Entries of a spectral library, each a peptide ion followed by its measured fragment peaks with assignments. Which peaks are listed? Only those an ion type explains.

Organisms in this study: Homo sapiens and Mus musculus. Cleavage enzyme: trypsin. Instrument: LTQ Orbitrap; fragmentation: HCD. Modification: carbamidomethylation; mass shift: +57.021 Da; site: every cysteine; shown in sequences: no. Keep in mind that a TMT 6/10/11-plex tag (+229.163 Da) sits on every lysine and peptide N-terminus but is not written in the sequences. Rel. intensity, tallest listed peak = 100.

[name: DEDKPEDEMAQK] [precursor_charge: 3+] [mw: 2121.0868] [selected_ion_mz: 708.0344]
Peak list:
x=230.170 y=100 (intact tag); x=342.129 y=4 (int(PED)); x=345.196 y=19 (b1); x=376.275 y=27 (y1); x=446.244 y=7 (a2); x=471.170 y=5 (int(PEDE)); x=473.765 y=7 (b4++); x=474.239 y=9 (b2); x=487.307 y=4 (y2-NH3); x=504.333 y=16 (y2)
x=575.370 y=17 (y3); x=586.813 y=4 (b6++); x=589.265 y=60 (b3); x=644.325 y=18 (b7++); x=644.827 y=22 (b7++ 13C); x=699.385 y=9 (int(EDKP)); x=706.409 y=10 (y4); x=767.418 y=7 (y9++); x=767.920 y=10 (y9++ 13C); x=774.368 y=5 (b9++)
x=774.868 y=6 (b9++ 13C); x=817.440 y=3 (y5-H2O); x=835.452 y=14 (y5); x=946.519 y=4 (b4); x=950.478 y=5 (y6); x=1176.572 y=16 (y8); x=1287.642 y=3 (b7)
Match confidence: 0.99

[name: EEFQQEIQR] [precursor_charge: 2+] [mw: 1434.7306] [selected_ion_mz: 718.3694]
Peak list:
x=112.087 y=7 (imm(R-NH3)); x=120.081 y=18 (imm(F)); x=158.092 y=10 (y1-NH3); x=175.119 y=68 (y1); x=230.170 y=100 (intact tag); x=240.097 y=12 (int(QE-H2O)); x=242.149 y=6 (int(IQ)); x=257.124 y=5 (int(QQ)); x=258.108 y=9 (int(QE)); x=276.134 y=10 (int(FQ))
x=286.150 y=15 (y2-NH3); x=303.177 y=7 (y2); x=331.217 y=19 (a1); x=359.213 y=31 (b1); x=416.261 y=19 (y3); x=460.260 y=13 (a2); x=488.255 y=51 (b2); x=533.234 y=6 (int(EFQQ)); x=545.303 y=6 (y4); x=607.327 y=13 (a3)
x=635.323 y=39 (b3); x=673.363 y=6 (y5); x=735.385 y=13 (a4); x=763.380 y=47 (b4); x=863.441 y=7 (a5); x=891.438 y=29 (b5); x=948.485 y=18 (y7); x=992.486 y=12 (a6); x=1003.454 y=7 (b6-NH3); x=1020.480 y=34 (b6)
x=1077.528 y=18 (y8)
Match confidence: 0.99